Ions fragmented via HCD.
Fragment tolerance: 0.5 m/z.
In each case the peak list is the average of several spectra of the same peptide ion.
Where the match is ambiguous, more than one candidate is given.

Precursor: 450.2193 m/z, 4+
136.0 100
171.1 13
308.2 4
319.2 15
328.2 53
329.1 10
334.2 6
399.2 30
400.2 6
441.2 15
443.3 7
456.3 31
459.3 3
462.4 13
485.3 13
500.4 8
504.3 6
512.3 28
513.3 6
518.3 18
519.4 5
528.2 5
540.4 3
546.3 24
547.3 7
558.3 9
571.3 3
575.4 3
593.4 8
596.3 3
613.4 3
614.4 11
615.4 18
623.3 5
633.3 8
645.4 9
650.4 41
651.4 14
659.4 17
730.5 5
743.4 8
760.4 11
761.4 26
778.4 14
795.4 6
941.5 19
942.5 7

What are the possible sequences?
LPDDAFVVYQGHHGDK (very high, 99%)

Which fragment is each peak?
136.0,immonium Y
308.2,b3-H2O
319.2,y3
441.2,b4
456.3,y4
462.4,y8-H2O++
512.3,b5
513.3,b5 isotope
593.4,y5
633.3,y6-NH3
650.4,y6
651.4,y6 isotope
659.4,b6
761.4,y7-NH3
778.4,y7
941.5,y8
942.5,y8 isotope